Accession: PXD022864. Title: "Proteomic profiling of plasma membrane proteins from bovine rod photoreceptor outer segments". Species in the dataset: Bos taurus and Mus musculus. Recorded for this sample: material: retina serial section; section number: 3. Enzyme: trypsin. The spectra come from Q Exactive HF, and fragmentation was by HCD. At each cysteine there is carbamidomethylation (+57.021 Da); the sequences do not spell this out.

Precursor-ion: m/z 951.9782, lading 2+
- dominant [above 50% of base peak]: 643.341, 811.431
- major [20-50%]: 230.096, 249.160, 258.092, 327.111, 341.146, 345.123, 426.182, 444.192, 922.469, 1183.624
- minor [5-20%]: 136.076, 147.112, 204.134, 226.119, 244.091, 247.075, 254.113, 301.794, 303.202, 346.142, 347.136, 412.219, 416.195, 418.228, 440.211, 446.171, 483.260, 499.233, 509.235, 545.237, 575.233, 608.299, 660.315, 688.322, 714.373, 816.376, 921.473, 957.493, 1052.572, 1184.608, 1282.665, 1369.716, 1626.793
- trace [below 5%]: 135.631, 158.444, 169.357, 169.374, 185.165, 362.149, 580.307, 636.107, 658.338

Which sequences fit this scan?
YLPCSVMLQPAPQDVGK (confident)

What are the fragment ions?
{"y8": 811.431, "y6": 643.341, "PC internal": 258.092, "PCSV internal": 444.192, "y9-NH3": 922.469, "PCS internal": 345.123, "PQD internal": 341.146, "PC-CO internal": 230.096, "a2": 249.160, "PCS-H2O internal": 327.111, "y11": 1183.624, "y10": 1052.572, "PCSVM internal": 575.233, "immonium Y": 136.076, "PQDV internal": 440.211, "PAPQD internal": 509.235, "PAPQDV internal": 608.299, "y3": 303.202, "y2": 204.134, "y9-H2O": 921.473, "y7": 714.373, "y4": 418.228, "QP internal": 226.119, "y15": 1626.793, "CSV internal": 347.136, "y13": 1369.716, "y12": 1282.665, "y1": 147.112, "QD internal": 244.091}